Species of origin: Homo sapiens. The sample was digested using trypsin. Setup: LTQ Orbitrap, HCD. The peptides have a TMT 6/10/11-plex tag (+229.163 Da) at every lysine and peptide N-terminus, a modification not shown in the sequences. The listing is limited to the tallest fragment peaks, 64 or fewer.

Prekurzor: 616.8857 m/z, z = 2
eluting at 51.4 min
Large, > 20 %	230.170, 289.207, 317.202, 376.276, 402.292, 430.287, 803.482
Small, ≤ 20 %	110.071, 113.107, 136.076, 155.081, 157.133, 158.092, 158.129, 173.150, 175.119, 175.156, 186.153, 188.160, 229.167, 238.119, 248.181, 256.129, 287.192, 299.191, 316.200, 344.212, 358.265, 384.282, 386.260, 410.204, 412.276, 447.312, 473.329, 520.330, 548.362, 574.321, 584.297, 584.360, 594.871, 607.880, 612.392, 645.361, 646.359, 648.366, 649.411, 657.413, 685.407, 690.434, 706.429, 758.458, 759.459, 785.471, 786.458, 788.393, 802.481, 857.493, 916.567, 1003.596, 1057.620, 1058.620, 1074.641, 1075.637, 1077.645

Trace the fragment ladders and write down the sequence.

The precursor has m/z 616.8857 and charge 2+, which gives a neutral mass of 1231.757 Da.

For the y series, read from the C-terminus and start from water plus a proton (19.018):
y1 376.276: +357.258 = K(+229.16)
y2 447.312: +71.036 = A
y3 548.362: +101.050 = T
y4 649.411: +101.049 = T
y5 706.429: +57.018 = G
y6 803.482: +97.053 = P
y7 916.567: +113.085 = L/I
From the last y ion to the intact peptide (MH+): 316.20 = S with the terminal +229.16

b ladder from the N-terminus, baseline proton = 1.007:
b1 317.202: +316.195 = S with the terminal +229.16
b2 430.287: +113.085 = L/I
b4 584.360: +154.073 = a mass that would fit G + P
b5 685.407: +101.047 = T
b6 786.458: +101.051 = T
b7 857.493: +71.035 = A
Subtracting water and the last b ion from MH+: 357.26 = K(+229.16)

Sequence matched: SLPGTTAK (theoretical mass 1231.754 Da). The masses do not tell L from I, so that choice is not read from the ladders.

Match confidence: firm, 99%
Peaks accounted for: 230.17: whole tag | 317.20: b1 | 803.48: y6 | 430.29: b2 | 402.29: a2 | 376.28: y1 | 289.21: a1 | 447.31: y2 | 706.43: y5 | 548.36: y3 | 916.57: y7 | 412.28: b2-H2O | 785.47: y6-H2O | 786.46: b6 | 649.41: y4 | 685.41: b5 | 584.36: b4 | 155.08: internal-PG | 607.88: precursor-H2O²⁺ | 657.41: a5 | 316.20: y4-H2O²⁺ | 857.49: b7 | 256.13: internal-PGT | 758.46: a6 | 358.27: y1-H2O | 238.12: internal-PGT-H2O